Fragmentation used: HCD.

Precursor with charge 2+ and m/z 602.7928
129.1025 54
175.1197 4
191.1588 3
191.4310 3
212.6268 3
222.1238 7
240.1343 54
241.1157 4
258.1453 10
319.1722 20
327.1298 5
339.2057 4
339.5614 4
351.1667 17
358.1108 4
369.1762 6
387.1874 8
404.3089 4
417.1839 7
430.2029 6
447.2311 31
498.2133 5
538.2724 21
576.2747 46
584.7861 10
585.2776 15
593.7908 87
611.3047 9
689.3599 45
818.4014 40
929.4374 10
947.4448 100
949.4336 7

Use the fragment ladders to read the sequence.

With m/z 602.7928 and charge 2+, the precursor has a neutral mass of 1203.571 Da.

Stepping through the y ions from the C-terminus, beginning from water plus a proton (19.018):
y1 175.1197: +156.1019 = R
y3 319.1722: +144.0525 = a mass that would fit G + S
y4 447.2311: +128.0589 = Q
y5 576.2747: +129.0436 = E
y6 689.3599: +113.0852 = L/I
y7 818.4014: +129.0415 = E
y8 947.4448: +129.0434 = E
Step from the last y ion to MH+: 257.13 = a mass that would fit A + W, or E + K, or R + T

Here is the b series, read from the N-terminus and starting from a proton (1.007):
b2 258.1453: +257.1380 = a mass that would fit E + K, or R + T
b3 387.1874: +129.0421 = E

From these steps alone: {257.1380}EELEQ{144.0525}R. Read L as L or I.

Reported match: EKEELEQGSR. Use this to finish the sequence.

EK weighs 257.138, for the gap of 257.1380.
GS weighs 144.053, for the gap of 144.0525.
Its calculated mass is 1203.573 Da, and the precursor gives 1203.571.

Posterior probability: 99%
Peak annotations: 175.1197: y1, 319.1722: y3, 447.2311: y4, 576.2747: y5, 689.3599: y6, 818.4014: y7, 947.4448: y8, 538.2724: y9^2+, 258.1453: b2, 387.1874: b3, 430.2029: y4-NH3, 929.4374: y8-H2O, 240.1343: b2-H2O, 241.1157: b2-NH3, 369.1762: b3-H2O, 611.3047: b5-H2O, 593.7908: p-H2O^2+